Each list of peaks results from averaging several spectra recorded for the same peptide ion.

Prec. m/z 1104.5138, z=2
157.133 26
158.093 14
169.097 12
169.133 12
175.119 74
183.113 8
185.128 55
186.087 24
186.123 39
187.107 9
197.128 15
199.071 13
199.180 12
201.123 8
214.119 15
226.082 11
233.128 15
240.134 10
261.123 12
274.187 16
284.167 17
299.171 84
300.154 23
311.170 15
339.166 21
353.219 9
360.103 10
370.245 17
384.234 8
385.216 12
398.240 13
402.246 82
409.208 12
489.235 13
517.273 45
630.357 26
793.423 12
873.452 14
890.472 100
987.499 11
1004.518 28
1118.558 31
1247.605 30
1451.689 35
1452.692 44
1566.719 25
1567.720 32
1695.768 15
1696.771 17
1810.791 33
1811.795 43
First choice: IANVN(+0.98)EDGFENNPYLDQVR
Chance of being right: 99%
Lower-ranked matches: none
Mods: deamidation on N5; Molecular formula: C95H142N26O35; Cleavages seen: 16 of 18; Taxon: Escherichia coli
Assigned peaks: y1 = 175.119, y2 = 274.187, y3 = 402.246, y4 = 517.273, y5 = 630.357, y6 = 793.423, y7 = 890.472, y8 = 1004.518, y9 = 1118.558, y10 = 1247.605, y12 = 1451.689, y13 = 1566.719, y14 = 1695.768, y15 = 1810.791, b2 = 185.128, b3 = 299.171, b4 = 398.240, y1-NH3 = 158.093, y3-H2O = 384.234, y3-NH3 = 385.216, y7-NH3 = 873.452, y8-NH3 = 987.499, a2 = 157.133, a4 = 370.245, int AN = 186.087, int NV-CO = 186.123, int NV = 214.119, int PY-CO = 233.128, int PY = 261.123, int N(+0.98)ED = 360.103, int PYLD = 489.235, y12 isotope = 1452.692, y13 isotope = 1567.720, y14 isotope = 1696.771, y15 isotope = 1811.795

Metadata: The analysed material came from Escherichia coli. Dissociation method: HCD.